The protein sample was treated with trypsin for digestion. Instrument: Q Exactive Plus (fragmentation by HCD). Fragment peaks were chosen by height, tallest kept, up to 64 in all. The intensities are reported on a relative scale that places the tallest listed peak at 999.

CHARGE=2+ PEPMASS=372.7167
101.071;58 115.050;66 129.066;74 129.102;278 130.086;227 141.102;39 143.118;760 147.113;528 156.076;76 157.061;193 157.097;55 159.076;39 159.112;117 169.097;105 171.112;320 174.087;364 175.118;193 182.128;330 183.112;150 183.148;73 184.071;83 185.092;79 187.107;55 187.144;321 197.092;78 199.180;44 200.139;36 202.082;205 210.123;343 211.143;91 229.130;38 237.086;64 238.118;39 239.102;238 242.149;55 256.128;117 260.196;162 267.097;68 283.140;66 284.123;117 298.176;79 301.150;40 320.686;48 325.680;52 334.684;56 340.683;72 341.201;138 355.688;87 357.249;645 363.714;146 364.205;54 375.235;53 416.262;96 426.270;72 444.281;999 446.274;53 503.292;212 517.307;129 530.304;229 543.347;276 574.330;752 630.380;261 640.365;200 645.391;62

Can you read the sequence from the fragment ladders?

Neutral precursor mass: 743.419 Da, from m/z 372.7167 at charge 2+.

y series from the C-terminal end, starting value H2O + H+ (19.018):
y1 147.113: +128.095 = K
y2 260.196: +113.083 = L/I
y3 357.249: +97.053 = P
y4 444.281: +87.032 = S
y5 543.347: +99.066 = V
y6 630.380: +87.033 = S
From the final y ion to the whole peptide (MH+): 114.05 = N

b series read N-terminus first; origin at a proton (1.007):
b2 202.082: +201.075 = a gap that could be N + S
b3 301.150: +99.068 = V

NSVSPLK matches; calculated mass 743.418 Da. The steps do not tell L from I, so the letters chosen there are not shown by the ladders.

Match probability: 99%
Peaks accounted for: {"y1-18": 129.102, "y1-17": 130.086, "y1": 147.113, "a2": 174.087, "b2-18": 184.071, "b2": 202.082, "y2": 260.196, "b3-18": 283.140, "b3-17": 284.123, "int SPL": 298.176, "b3": 301.150, "y3": 357.249, "parent-18^2": 363.714, "parent-17^2": 364.205, "y4-18": 426.270, "y4": 444.281, "y5": 543.347, "y6": 630.380}